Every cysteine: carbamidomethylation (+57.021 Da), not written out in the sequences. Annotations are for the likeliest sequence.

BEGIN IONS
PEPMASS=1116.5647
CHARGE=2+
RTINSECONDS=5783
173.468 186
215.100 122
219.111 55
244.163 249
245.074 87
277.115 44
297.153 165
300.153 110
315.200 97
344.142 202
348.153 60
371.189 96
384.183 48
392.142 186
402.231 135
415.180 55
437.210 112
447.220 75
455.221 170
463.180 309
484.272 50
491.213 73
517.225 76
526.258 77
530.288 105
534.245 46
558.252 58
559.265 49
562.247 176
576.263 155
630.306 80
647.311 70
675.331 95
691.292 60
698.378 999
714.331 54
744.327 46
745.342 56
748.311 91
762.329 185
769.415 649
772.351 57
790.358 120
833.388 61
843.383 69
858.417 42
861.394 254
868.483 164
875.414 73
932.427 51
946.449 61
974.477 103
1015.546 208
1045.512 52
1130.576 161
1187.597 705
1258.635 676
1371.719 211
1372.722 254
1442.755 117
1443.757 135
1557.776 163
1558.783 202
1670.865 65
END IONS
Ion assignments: y2 +PK 244.163 | y3 +A 315.200 | y4 +S 402.231 | y5 +Q 530.288 | y7 +PA 698.378 | y8 +A 769.415 | y9 +V 868.483 | y10 +F 1015.546 | y11 +D 1130.576 | y12 +G 1187.597 | y13 +A 1258.635 | y14 +L 1371.719 | y15 +A 1442.755 | y16 +D 1557.776 | y17 +L 1670.865 | b2 +VD 215.100 | b3 +E 344.142 | b4 +F 491.213 | b5 +A 562.247 | b6 +L 675.331 | b7 +D 790.358 | b8 +A 861.394 | b9 +L 974.477 | b10 +A 1045.512 | b7-H2O 772.351 | b8-H2O 843.383 | int(FA) 219.111 | int(DE) 245.074 | int(EF) 277.115 | int(PAQ) 297.153 | int(ALD) 300.153 | int(EFA) 348.153 | int(ALDA) 371.189 | int(PAQS) 384.183 | int(DEF) 392.142 | int(FALD) 447.220 | int(PAQSA) 455.221 | int(DEFA) 463.180 | y14 13C 1372.722 | y15 13C 1443.757 | y16 13C 1558.783
ID: VDEFALDALAGDFVAPAQSAPK (confident)
Mods: none; Chemical formula: C101H154N24O33; Precursor error: +1.7 ppm; Explained intensity: 82%; Cleavages seen: 18 of 21; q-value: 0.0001; Neutral mass: 2231.115 Da; Order taken from the database: V1-D2, P16-A17, P21-K22

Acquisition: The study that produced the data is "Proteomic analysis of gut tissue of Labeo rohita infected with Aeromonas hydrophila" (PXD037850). Sample: Labeo rohita. Conditions of this sample: material: intestine tissue; treatment: vehicle (PBS injection); time: 48 hours post infection. enzyme=trypsin. Instrument: Orbitrap Fusion (fragmentation by HCD).